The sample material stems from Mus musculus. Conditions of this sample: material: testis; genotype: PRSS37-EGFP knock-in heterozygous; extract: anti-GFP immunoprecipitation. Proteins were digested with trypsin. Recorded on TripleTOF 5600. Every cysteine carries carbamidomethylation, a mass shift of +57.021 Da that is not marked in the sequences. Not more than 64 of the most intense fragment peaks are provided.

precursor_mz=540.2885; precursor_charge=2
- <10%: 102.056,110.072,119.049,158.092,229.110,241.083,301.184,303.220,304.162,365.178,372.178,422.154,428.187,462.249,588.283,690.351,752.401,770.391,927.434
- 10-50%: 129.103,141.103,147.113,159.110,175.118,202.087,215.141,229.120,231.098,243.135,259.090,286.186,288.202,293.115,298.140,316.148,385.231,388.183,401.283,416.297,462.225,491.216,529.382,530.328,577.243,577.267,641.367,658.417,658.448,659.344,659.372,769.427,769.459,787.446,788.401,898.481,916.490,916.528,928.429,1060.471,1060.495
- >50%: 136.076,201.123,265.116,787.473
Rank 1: YEEELLRK [99%]
PTMs: none
Share of listed intensity explained: 38%
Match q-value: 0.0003
Order not shown by the fragments: none
Fragment assignments:
ion	m/z
Imm-E	102.056
y1-H2O	129.103
Imm-Y	136.076
y1	147.113
a2	265.116
y2-NH3	286.186
b2	293.115
y2	303.220
internal-EEL	372.178
y6-H2O++	385.231
y3	416.297
b3	422.154
y4	529.382
y5	658.417
y6-H2O	769.459
y6	787.473
y7	916.528